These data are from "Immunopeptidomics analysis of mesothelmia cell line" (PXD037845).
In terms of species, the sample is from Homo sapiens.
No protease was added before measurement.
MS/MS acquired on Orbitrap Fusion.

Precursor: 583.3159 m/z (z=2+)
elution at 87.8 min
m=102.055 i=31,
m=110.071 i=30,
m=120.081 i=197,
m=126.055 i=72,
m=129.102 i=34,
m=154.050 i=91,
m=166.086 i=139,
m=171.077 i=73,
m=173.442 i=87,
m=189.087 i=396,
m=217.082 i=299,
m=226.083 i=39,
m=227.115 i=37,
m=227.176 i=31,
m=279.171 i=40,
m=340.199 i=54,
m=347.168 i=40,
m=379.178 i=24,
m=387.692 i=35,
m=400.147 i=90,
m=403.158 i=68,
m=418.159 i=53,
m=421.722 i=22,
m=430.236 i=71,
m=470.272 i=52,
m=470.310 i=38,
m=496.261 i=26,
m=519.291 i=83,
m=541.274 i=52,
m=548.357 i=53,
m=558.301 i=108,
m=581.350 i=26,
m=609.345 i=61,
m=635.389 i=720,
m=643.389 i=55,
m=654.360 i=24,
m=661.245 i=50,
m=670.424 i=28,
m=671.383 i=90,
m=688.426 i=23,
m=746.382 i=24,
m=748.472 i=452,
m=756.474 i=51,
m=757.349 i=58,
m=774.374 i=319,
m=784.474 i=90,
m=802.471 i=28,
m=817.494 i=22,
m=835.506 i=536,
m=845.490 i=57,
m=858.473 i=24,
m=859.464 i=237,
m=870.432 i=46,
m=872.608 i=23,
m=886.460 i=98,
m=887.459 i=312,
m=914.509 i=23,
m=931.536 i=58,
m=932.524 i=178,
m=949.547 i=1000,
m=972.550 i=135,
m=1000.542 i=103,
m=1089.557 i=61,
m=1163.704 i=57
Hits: {"SENSISRLLF": "99%"}
Modified residues: none
Calculated monoisotopic mass: 1164.6139 Da
Matched intensity: 75%
Protein match: CAP-Gly domain-containing linker protein 3 (CLIP3, Q96DZ5)
Species: Homo sapiens
Explained peaks: 102.055: E immonium, 120.081: F immonium, 166.086: y1, 189.087: a2, 217.082: b2, 227.176: internal LL, 279.171: y2, 379.178: b7-NH3++, 387.692: b7++, 400.147: b4-H2O, 418.159: b4, 470.310: internal ISRL, 548.357: y4, 635.389: y5, 746.382: a7, 748.472: y6, 757.349: b7-NH3, 774.374: b7, 817.494: y7-H2O, 835.506: y7, 859.464: a8, 870.432: b8-NH3, 887.459: b8, 931.536: y8-H2O, 932.524: y8-NH3, 949.547: y8, 972.550: a9, 1000.542: b9